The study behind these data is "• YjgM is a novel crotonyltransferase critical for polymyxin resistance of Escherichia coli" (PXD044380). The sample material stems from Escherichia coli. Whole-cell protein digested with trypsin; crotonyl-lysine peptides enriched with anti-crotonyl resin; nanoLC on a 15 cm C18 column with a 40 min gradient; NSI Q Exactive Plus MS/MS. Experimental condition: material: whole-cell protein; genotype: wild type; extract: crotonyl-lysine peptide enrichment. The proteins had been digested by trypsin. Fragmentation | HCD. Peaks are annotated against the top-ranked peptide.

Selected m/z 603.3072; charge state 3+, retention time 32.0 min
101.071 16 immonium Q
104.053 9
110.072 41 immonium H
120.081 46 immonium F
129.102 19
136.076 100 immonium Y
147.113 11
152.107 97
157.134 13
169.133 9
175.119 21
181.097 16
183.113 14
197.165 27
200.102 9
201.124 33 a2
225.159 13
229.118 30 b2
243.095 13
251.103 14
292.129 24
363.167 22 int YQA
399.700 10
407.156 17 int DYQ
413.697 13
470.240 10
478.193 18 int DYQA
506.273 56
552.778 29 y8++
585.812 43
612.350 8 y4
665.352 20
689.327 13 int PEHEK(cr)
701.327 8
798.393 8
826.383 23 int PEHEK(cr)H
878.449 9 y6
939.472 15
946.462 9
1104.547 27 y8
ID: IDYQALPEHEK(cr)HIF
Chance of being right: 0.40
Observed mass: 1806.900 Da